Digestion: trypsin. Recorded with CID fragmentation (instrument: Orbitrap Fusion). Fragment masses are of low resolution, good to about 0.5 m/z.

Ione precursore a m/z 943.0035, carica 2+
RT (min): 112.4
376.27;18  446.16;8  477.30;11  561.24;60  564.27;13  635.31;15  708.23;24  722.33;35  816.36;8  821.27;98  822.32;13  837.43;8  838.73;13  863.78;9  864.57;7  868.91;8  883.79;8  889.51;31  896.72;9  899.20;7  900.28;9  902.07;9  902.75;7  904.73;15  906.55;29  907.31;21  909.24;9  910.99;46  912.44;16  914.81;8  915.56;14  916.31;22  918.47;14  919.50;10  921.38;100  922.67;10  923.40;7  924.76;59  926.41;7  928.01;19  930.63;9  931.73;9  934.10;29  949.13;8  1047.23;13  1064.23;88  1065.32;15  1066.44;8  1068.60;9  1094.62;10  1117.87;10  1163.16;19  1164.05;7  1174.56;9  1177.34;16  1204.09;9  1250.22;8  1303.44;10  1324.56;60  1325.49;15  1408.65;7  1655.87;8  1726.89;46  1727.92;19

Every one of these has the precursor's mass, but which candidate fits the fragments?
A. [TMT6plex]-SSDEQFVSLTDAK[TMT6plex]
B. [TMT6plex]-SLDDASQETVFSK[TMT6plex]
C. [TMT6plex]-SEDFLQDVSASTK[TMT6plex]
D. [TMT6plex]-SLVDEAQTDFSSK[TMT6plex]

Option C: [TMT6plex]-SEDFLQDVSASTK[TMT6plex]. Matched b and y ions stand at 3 for A, 1 for B, 16 for C and 1 for D.

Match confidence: high
Peak assignments: y1 (376.27), b2 (446.16), y2 (477.30), b3 (561.24), y3 (564.27), y4 (635.31), b4 (708.23), y5 (722.33), y6 or b5 (821.27), parent-18^2+ (934.10), b6 (949.13), b7-17 or y8-17 (1047.23), y8 or b7 (1064.23), y9 (1177.34), b9 (1250.22), b10-18 (1303.44), y10 (1324.56), y10 isotope (1325.49), b11 (1408.65)